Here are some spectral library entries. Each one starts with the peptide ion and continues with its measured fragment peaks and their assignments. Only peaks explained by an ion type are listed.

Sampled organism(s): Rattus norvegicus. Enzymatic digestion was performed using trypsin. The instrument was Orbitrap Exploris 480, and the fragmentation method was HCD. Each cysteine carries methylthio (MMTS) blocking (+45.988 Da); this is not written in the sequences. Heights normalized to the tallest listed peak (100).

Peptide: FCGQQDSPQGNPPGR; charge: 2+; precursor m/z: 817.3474
(120.081,6) F immonium
(175.119,8) y1
(185.093,2) SP internal
(186.087,6) GQ internal
(226.118,5) PQ internal
(232.141,4) y2
(244.094,2) QD internal
(257.125,2) QQ internal
(269.079,11) a2
(283.140,2) PQG internal
(297.073,9) b2
(314.148,3) GQQ internal
(329.192,11) y3
(335.085,4) CGQ internal
(354.095,2) b3
(397.182,4) PQGN internal
(408.235,3) y4-H2O
(409.223,3) y4-NH3
(426.246,100) y4
(454.160,3) a4
(463.141,2) CGQQ internal
(482.152,7) b4
(540.292,5) y5
(597.311,13) y6
(610.216,6) b5
(631.802,3) y12-H2O²⁺
(725.241,5) b6
(725.379,3) y7
(794.268,4) b7-H2O
(795.248,3) b7-NH3
(805.407,2) y8-NH3
(812.271,6) b7
(822.421,47) y8
(909.455,24) y9
(1024.480,30) y10
(1134.517,2) y11-H2O
(1135.521,6) y11-NH3
(1152.537,20) y11
(1208.441,7) b11
(1337.608,7) y13
(1486.620,2) y14
Probability correct: 0.99

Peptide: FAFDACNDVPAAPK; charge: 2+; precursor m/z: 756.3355
(120.081,100) F immonium
(129.102,12) y1-H2O
(130.087,8) y1-NH3
(143.082,3) AA internal
(147.113,20) y1
(159.077,8) DA-CO internal
(187.072,7) DA internal
(191.118,43) a2
(219.113,55) b2
(226.156,6) y2-H2O
(235.109,6) FD-CO internal
(240.135,5) PAA internal
(244.166,40) y2
(263.103,17) FD internal
(315.203,10) y3
(334.140,21) AFD internal
(366.182,4) b3
(386.241,3) y4
(405.175,10) AFDA internal
(481.207,8) b4
(483.293,74) y5
(582.361,16) y6
(697.386,12) y7
(811.435,18) y8
(930.317,4) b8
(943.397,3) y9-NH3
(960.429,40) y9
(1031.466,31) y10
(1129.467,3) y11-NH3
(1146.492,37) y11
(1293.567,20) y12
Probability correct: 0.99

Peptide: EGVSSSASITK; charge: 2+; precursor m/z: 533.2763
(129.102,18) y1-H2O
(130.086,5) y1-NH3
(147.077,4) SS-CO internal
(147.113,12) y1
(157.061,5) SS-H2O internal
(157.097,2) GV internal
(159.077,5) a2
(169.061,14) b2-H2O
(175.071,5) SS internal
(187.071,39) b2
(201.124,2) SI internal
(230.150,3) y2-H2O
(244.128,2) GVS internal
(246.108,2) SSA internal
(248.160,21) y2
(258.145,5) a3
(268.129,19) b3-H2O
(286.140,8) b3
(294.671,2) y6-H2O²⁺
(333.142,2) SSSA internal
(355.161,16) b4-H2O
(361.246,6) y3
(381.704,3) y8-H2O²⁺
(390.711,2) y8²⁺
(448.277,12) y4
(460.241,2) y10-NH3²⁺
(519.314,12) y5
(606.346,41) y6
(675.364,4) y7-H2O
(693.377,54) y7
(762.396,8) y8-H2O
(780.408,100) y8
(861.475,2) y9-H2O
(879.477,7) y9
(936.493,6) y10
Probability correct: 0.99